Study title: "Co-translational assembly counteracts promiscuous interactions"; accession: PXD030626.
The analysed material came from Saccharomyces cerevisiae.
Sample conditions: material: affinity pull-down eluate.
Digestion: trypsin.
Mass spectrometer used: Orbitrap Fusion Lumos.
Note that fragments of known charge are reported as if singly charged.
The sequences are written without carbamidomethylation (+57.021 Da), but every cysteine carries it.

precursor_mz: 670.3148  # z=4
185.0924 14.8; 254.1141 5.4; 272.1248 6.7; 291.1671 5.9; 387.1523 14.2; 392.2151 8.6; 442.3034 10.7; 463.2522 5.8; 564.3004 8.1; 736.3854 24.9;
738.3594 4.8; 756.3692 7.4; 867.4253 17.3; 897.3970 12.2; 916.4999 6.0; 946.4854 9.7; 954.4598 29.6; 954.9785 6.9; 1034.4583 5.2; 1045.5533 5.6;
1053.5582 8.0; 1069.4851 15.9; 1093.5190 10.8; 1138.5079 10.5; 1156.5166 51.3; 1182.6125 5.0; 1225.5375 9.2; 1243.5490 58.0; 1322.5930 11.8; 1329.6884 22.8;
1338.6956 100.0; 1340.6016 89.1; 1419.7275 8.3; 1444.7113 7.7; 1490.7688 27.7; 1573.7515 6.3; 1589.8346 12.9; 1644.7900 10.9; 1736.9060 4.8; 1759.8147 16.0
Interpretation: LEHFATGYDAEDFHVAEEVKENK - 0.90
Modifications: none
Calculated mass: 2677.2296 Da
Precursor error: +0.2 ppm
Cleavages seen: 9 of 22
From protein: DNA-directed RNA polymerase I subunit RPA34 (RPA34, P47006)
Taxon: Saccharomyces cerevisiae
Observed mass: 2677.230 Da
Order taken from the database: L1-G7, A16-K23
Peak assignments: 738.3594: b7-H2O, 756.3692: b7, 946.4854: y8, 1034.4583: b9, 1045.5533: y9, 1182.6125: y10, 1329.6884: y11, 1444.7113: y12, 1573.7515: y13, 1644.7900: y14, 1759.8147: y15